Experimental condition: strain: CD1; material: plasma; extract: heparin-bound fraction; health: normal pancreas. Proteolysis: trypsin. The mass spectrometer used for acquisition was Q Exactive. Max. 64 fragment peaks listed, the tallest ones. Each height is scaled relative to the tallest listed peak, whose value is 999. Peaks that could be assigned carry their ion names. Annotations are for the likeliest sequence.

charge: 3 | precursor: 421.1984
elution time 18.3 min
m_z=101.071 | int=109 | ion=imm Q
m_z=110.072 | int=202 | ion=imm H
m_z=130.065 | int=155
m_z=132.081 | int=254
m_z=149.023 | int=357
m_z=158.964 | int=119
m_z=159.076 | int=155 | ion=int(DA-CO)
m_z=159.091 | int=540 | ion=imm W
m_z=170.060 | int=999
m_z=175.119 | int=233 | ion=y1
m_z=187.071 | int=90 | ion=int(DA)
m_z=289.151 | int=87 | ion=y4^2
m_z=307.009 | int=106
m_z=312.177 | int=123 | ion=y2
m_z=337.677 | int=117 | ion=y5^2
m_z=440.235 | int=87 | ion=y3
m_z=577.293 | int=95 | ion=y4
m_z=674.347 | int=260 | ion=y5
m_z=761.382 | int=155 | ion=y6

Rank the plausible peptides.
{"WDAQSPHQHR": "99%"}

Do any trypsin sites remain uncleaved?
No missed cleavages.

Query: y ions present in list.
y1, y2, y3, y4, y5 and y6.

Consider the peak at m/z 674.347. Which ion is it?
mz=674.347; ion=y5; description=the last 5 residues (PHQHR), charge 1+

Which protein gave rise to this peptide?
Hepatocyte growth factor-like protein (Mst1, P26928), residues 316 to 325.